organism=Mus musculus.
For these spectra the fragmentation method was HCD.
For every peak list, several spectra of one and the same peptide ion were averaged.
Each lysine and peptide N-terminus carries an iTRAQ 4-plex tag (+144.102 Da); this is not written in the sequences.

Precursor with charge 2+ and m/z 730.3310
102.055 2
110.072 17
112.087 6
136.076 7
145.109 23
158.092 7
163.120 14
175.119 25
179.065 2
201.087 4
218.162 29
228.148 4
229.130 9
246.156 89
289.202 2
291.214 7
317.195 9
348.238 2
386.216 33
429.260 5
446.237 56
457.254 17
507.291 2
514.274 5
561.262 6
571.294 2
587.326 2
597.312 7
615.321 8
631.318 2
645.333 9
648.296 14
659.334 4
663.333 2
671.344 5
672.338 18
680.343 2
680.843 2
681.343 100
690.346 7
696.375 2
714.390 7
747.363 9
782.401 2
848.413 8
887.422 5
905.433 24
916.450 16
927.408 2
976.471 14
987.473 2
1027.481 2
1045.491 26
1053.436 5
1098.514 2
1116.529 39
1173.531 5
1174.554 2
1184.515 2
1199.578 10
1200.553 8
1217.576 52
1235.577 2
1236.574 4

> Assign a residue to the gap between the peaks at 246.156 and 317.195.
gap=71.039; residue=alanine (A); residue mass=71.037

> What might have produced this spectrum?
  TAS(+79.97)AGTVSDAEAR | almost certain

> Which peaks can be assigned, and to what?
681.343 -> p-H3PO4²⁺, 246.156 -> b1, 446.237 -> y4, 1116.529 -> b11-H3PO4, 386.216 -> b3-H3PO4, 218.162 -> a1, 1045.491 -> y11-H3PO4, 175.119 -> y1, 905.433 -> y9, 145.109 -> tag ion, 457.254 -> b4-H3PO4, 916.450 -> b9-H3PO4, 648.296 -> y6, 976.471 -> y10, 747.363 -> y7, 317.195 -> b2, 229.130 -> y2-NH3, 615.321 -> b6-H3PO4, 848.413 -> y8, 158.092 -> y1-NH3, 714.390 -> b7-H3PO4, 112.087 -> imm(R-NH3), 561.262 -> y5, 514.274 -> b5-H3PO4, 887.422 -> y9-H2O, 228.148 -> y2-H2O, 201.087 -> internal AE, 289.202 -> a2, 102.055 -> imm(E)

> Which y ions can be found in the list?
y1, y4, y5, y6, y7, y8, y9 and y10.

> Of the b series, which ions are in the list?
b1 and b2.

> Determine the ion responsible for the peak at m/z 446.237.
The identity of the m/z 446.237 peak is y4: the last 4 residues (AEAR), charge 1+.